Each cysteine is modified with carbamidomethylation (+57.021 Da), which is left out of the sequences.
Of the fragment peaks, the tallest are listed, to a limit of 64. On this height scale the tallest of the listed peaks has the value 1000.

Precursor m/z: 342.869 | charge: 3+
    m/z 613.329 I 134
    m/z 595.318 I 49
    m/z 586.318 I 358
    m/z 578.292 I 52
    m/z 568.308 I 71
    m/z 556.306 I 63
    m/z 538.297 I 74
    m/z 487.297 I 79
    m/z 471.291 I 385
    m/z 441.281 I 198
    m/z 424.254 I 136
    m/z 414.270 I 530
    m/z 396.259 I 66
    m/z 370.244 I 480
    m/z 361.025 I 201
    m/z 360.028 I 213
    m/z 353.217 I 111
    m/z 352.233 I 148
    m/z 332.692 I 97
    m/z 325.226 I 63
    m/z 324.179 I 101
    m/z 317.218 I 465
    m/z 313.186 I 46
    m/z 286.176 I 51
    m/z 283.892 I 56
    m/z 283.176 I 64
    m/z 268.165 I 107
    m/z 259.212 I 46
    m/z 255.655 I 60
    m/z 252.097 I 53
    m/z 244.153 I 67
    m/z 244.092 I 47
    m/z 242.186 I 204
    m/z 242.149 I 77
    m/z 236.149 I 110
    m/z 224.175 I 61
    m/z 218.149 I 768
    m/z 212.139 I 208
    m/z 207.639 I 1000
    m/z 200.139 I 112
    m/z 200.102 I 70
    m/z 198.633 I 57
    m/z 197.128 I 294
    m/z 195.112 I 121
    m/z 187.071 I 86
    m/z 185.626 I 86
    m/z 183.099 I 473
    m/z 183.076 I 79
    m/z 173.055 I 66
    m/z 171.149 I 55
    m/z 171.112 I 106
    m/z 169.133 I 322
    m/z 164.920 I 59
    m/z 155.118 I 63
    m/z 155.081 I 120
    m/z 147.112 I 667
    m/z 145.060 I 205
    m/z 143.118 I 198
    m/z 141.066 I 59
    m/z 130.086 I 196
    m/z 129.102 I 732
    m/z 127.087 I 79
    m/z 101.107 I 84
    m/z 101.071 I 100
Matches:
- KLQAN(+0.98)GPVAK, probability 99%
PTMs: deamidation on N5; Formula: C45H79N13O14; Matched intensity: 81%; Bond coverage: 8 of 9; Protein match: Nucleolar and coiled-body phosphoprotein 1 (NOLC1, Q14978); Position in protein: 67-76; Organism: Homo sapiens; Observed mass: 1025.585 Da
Annotation:
207.639: y4^2
218.149: y2
129.102: y1-H2O
147.112: y1
414.270: y4
370.244: b3
317.218: y3
471.291: y5
586.318: y6
169.133: internal PV-CO
197.128: internal PV
212.139: b4-H2O^2
145.060: internal N(+0.98)G-CO
242.186: b2
143.118: internal VA-CO
441.281: b4
130.086: y1-NH3
352.233: b3-H2O
424.254: b4-NH3
613.329: b6
155.081: internal GP
200.139: y2-H2O
353.217: b3-NH3
236.149: y5^2
268.165: internal PVA
171.112: internal VA
101.071: immonium Q
187.071: internal AN(+0.98)
185.626: b3^2
101.107: a1
127.087: internal GP-CO
242.149: internal LQ
538.297: b5-H2O
200.102: internal QA
173.055: internal N(+0.98)G
396.259: y4-H2O
556.306: b5
224.175: b2-H2O
595.318: b6-H2O
244.092: internal AN(+0.98)G
313.186: internal LQA

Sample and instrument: The analysed material came from Homo sapiens. Sample details: strain: K562; material: nuclei; treatment: UV crosslinking; dose: 0.4 J/cm2 UVC; extract: serial poly(A) RNA interactome capture; method: nanoLC-MS/MS Q Exactive Plus, data-dependent; fraction: strong anion exchange pH 11. Protein digestion was performed with trypsin. Fragmentation used: HCD.